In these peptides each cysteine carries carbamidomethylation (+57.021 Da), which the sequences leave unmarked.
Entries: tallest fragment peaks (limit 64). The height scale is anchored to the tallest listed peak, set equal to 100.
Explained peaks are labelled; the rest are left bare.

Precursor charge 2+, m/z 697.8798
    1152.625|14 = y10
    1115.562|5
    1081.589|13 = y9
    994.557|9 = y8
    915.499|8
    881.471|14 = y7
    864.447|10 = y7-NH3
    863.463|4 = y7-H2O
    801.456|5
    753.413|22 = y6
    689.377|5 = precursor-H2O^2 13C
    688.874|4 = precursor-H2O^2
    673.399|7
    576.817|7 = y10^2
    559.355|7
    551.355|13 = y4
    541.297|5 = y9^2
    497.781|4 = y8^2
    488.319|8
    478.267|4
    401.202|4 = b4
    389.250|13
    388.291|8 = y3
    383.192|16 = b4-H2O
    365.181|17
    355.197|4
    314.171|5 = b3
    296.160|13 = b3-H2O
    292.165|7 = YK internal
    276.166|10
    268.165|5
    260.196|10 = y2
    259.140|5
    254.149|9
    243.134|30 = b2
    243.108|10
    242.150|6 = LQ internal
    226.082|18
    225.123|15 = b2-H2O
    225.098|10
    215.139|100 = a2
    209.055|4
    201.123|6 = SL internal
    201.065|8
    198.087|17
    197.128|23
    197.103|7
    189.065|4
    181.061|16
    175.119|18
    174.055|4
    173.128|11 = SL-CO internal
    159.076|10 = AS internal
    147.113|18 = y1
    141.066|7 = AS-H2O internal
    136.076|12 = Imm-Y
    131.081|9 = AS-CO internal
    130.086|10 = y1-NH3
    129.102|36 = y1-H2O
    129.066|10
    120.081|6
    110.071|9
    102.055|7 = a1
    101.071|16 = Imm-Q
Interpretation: EIASLQSDYKLK
Estimated probability: 0.99
PTMs: none | Matched intensity: 64% | Cleavages seen: 9 of 11 | Species: Aliivibrio salmonicida | Stretches of unproven order: E1-I2, S7-D8

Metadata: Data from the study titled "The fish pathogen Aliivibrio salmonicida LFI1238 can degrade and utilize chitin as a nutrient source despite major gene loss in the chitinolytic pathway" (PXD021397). Sampled organism(s): Aliivibrio salmonicida LFI1238. Cultures in minimal medium with 1% beta-chitin harvested at mid-exponential phase; supernatant, pellet and chitin-bound fractions; BugBuster lysis, TCA precipitation, short SDS-gel cleanup, in-gel trypsin digestion, C18 ZipTip; label-free LC-MS/MS on Q Exactive. Sample details: strain: LFI1238; medium: minimal medium with 1% beta-chitin as sole carbon source; time: mid-exponential phase. Protein cleavage by trypsin. The instrument in this experiment was Q Exactive; ions were fragmented by HCD.